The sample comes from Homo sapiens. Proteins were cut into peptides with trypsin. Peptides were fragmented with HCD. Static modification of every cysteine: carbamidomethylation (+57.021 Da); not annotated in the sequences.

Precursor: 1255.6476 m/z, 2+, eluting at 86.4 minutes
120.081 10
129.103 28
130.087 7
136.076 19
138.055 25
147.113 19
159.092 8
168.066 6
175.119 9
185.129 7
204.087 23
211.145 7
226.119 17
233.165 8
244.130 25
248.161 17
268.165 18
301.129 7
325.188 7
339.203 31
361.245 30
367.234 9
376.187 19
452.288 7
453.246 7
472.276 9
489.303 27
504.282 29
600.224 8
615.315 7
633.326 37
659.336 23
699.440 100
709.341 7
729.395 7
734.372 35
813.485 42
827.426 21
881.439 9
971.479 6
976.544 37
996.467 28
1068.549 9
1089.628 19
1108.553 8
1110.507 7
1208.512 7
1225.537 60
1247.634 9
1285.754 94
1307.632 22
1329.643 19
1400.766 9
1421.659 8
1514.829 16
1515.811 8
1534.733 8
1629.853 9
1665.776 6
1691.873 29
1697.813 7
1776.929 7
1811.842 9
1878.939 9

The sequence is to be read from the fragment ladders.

The precursor ion at m/z 1255.6476 carries charge 2+, so its neutral mass is 2509.281 Da.

In the y series, reading runs from the C-terminus and begins at water plus a proton (19.018):
y1 147.113: +128.095 = K
y2 248.161: +101.048 = T
y3 361.245: +113.084 = L/I
y4 489.303: +128.058 = Q
y6 699.440: +210.137 = possibly L/I + P
y7 813.485: +114.045 = N
y8 976.544: +163.059 = Y
y9 1089.628: +113.084 = L/I
y11 1285.754: +196.126 = possibly P + V
y12 1400.766: +115.012 = D
y14 1629.853: +229.087 = possibly D + N, or Q + T
y15 1776.929: +147.076 = F
Going from the last y ion to the whole peptide (MH+): 733.36 = an unresolved gap

In the b series, reading runs from the N-terminus and begins at a proton (1.007):
b? 376.187: +375.180 = an unresolved gap
b? 504.282: +128.095 = K
b? 633.326: +129.044 = E
b? 734.372: +101.046 = T
b? 881.439: +147.067 = F
b? 996.467: +115.028 = D
b? 1110.507: +114.040 = N
b? 1225.537: +115.030 = D
b? 1421.659: +196.122 = possibly P + V
b? 1534.733: +113.074 = L/I
b? 1697.813: +163.080 = Y
b? 1811.842: +114.029 = N

Partial sequence: [375.180 Da]KETFDND[196.122 Da]LYN[210.137 Da]QLTK. Mass does not tell L from I, so L stands for either.

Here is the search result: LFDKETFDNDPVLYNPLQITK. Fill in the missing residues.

LFD accounts for the 375.180 gap (calc. 375.179).
PV accounts for the 196.122 gap (calc. 196.121).
PL accounts for the 210.137 gap (calc. 210.137).
Total: 2509.274 Da calculated, 2509.281 Da from the precursor.

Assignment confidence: 99%
Explained peaks:
imm F	120.081
y1-H2O+	129.103
y1-NH3+	130.087
imm Y	136.076
y1+	147.113
int(PL)	211.145
a2+	233.165
int(DK)	244.130
y2+	248.161
int(NPL)	325.188
int(PLQ)	339.203
y3+	361.245
b3+	376.187
int(PLQI)	452.288
int(NPLQ)	453.246
y4-NH3+	472.276
y4+	489.303
b4+	504.282
b5-H2O+	615.315
b5+	633.326
y6+	699.440
b6+	734.372
y7+	813.485
b7+	881.439
y8+	976.544
b8+	996.467
y9+	1089.628
b9+	1110.507
b10-NH3+	1208.512
b10+	1225.537
y11+	1285.754
y12+	1400.766
b12+	1421.659
y13+	1514.829
b13+	1534.733
y14+	1629.853
b14+	1697.813
y15+	1776.929
b15+	1811.842